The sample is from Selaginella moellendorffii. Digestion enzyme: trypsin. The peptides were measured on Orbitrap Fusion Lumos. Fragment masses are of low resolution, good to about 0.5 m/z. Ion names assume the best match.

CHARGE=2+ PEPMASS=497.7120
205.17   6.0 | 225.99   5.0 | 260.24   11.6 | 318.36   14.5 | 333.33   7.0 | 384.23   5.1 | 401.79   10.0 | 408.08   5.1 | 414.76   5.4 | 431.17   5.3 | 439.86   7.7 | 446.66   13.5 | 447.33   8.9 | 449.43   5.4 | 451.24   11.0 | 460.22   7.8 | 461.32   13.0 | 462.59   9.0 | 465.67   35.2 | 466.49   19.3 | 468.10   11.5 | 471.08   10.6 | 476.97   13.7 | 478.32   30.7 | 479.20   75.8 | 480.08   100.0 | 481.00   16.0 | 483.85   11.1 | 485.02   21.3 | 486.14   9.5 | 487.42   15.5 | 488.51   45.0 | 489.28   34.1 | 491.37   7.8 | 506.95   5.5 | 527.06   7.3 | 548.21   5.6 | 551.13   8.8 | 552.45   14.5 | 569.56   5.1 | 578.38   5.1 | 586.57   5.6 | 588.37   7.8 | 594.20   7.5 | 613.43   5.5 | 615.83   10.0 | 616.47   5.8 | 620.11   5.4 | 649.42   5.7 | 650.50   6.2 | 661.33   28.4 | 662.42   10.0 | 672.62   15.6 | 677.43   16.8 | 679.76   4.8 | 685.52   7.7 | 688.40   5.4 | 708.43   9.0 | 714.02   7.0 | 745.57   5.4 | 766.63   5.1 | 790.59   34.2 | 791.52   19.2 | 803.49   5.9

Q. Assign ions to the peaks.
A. 318.36 y3; 447.33 y4; 661.33 y6; 790.59 y7; 205.17 b2; 449.43 b4; 548.21 b5; 677.43 b6; 431.17 b4-H2O; 649.42 a6; 488.51 prec-H2O++; 662.42 y6 isotope; 791.52 y7 isotope

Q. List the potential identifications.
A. GM[+15.9949]EDVEGNK - high

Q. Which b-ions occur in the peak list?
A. b2, b4, b5 and b6.